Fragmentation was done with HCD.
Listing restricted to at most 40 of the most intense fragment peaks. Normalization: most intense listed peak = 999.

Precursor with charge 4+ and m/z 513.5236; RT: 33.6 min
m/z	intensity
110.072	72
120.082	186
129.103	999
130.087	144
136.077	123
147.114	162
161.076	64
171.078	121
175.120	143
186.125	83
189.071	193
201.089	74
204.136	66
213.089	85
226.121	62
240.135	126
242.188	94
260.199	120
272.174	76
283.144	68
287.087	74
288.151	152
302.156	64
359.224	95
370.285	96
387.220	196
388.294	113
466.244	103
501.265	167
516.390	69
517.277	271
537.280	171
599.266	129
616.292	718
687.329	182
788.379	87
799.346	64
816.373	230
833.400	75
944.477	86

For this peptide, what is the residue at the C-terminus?
Residue: lysine (K).

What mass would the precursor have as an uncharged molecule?
Evaluating 4 × (m/z − 1.00728) gives 2050.065 Da.

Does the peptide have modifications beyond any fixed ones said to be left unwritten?
No, none to report.

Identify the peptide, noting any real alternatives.
* RMVNDAEKFAEEDKKLK: very high

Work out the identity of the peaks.
120.08 [immonium F], 129.10 [y1-H2O], 130.09 [y1-NH3], 147.11 [y1], 201.09 [internal AE], 242.19 [y2-H2O], 260.20 [y2], 288.15 [b2], 359.22 [a3], 370.29 [y3-H2O], 387.22 [b3], 388.29 [y3], 501.27 [b4], 516.39 [y4], 599.27 [b5-NH3], 616.29 [b5], 687.33 [b6], 788.38 [a7], 799.35 [b7-NH3], 816.37 [b7], 944.48 [b8]

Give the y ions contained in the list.
y1, y2, y3 and y4.

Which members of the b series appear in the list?
b2, b3, b4, b5, b6, b7 and b8.

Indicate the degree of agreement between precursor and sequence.
Referenced to the computed m/z of 513.5202, the error is +6.6 ppm.

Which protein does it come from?
Endoplasmic reticulum chaperone BiP (HSPA5, P11021), residues 540 to 556.